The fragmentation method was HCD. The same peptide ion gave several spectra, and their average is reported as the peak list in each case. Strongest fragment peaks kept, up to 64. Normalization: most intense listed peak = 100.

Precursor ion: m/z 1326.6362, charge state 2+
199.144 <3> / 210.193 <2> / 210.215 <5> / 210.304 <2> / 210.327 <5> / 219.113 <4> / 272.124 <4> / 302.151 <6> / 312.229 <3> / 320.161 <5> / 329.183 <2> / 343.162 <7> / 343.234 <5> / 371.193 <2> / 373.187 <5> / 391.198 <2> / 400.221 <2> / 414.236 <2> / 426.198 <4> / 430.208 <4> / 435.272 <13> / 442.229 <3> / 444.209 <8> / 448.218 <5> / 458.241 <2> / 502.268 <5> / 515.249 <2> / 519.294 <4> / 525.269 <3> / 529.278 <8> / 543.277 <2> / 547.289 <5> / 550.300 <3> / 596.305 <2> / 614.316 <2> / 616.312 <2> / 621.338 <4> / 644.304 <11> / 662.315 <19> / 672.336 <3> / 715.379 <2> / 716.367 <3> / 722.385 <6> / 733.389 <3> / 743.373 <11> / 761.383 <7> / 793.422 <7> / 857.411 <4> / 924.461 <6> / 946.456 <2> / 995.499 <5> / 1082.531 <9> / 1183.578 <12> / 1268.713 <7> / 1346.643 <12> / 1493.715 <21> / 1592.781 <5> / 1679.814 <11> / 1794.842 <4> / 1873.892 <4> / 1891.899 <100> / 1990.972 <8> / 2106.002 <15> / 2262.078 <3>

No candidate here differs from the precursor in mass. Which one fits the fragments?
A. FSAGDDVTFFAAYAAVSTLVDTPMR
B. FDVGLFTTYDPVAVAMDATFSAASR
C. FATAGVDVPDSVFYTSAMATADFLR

Chosen: C (FATAGVDVPDSVFYTSAMATADFLR).

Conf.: 99%
Peak annotations: y3 +FLR (435.272), y4 +D (550.300), y5 +A (621.338), y6 +T (722.385), y7 +A (793.422), y8 +M (924.461), y9 +A (995.499), y10 +S (1082.531), y11 +T (1183.578), y12 +Y (1346.643), y13 +F (1493.715), y14 +V (1592.781), y15 +S (1679.814), y16 +D (1794.842), y17 +P (1891.899), y17++ (946.456), y18 +V (1990.972), y19 +D (2106.002), y21 +GV (2262.078), b2 +FA (219.113), b3 +T (320.161), b4 +A (391.198), b5 +G (448.218), b6 +V (547.289), b7 +D (662.315), b8 +V (761.383), y17-H2O (1873.892), b3-H2O (302.151), b4-H2O (373.187), b5-H2O (430.208), b6-H2O (529.278), b7-H2O (644.304), b8-H2O (743.373), a6 (519.294), a8 (733.389), int(GVD) (272.124), int(TAGV) (329.183), int(AGVD) (343.162), int(GVDV) (371.193)